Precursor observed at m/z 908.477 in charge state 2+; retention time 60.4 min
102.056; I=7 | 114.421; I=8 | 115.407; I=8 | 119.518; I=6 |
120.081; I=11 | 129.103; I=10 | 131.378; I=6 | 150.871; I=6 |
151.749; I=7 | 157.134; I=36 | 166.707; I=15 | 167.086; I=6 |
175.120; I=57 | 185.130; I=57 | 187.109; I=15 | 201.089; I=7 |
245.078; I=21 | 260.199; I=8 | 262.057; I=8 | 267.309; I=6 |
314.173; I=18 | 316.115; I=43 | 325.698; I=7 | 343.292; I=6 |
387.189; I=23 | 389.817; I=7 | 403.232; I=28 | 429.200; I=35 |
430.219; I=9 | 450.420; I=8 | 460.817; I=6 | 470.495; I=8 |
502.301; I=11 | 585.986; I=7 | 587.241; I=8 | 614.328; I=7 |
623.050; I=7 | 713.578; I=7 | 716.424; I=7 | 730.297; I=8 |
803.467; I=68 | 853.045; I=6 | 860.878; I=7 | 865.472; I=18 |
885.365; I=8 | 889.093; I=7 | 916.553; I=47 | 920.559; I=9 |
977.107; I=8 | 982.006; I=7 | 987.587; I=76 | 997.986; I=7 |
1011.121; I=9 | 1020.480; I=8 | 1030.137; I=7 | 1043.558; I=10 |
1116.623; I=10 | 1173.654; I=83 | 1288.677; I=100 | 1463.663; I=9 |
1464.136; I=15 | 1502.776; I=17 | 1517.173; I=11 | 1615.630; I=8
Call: IAEDVDGEALSTLVLN(deam)R (near certain)
PTMs: deamidation on N16 | Formula: C77H130N20O30 | Share of listed intensity explained: 64% | Bonds covered: 12 of 16 | Organism: Homo sapiens | Neutral mass: 1814.939 Da | Residues whose order the peaks leave open: I1-A2, S11-L13, L15-N16
Fragment annotation: imm. E (102.056) | a2 (157.134) | y1 (175.120) | b2 (185.130) | internal-AE (201.089) | internal-ED (245.078) | b3 (314.173) | internal-AED (316.115) | y3 (403.232) | b4 (429.200) | y4 (502.301) | y7 (803.467) | y8 (916.553) | y9 (987.587) | y10 (1116.623) | y11 (1173.654) | y12 (1288.677) | y14 (1502.776)

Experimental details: Organism of origin: Homo sapiens. Conditions of this sample: clinical group: histologically normal; time: adult; material: liver; extract: basic reversed-phase peptide fractionation; method: basic reversed-phase fractionation, LTQ Orbitrap Velos; fraction: 03. The spectra were recorded with HCD fragmentation.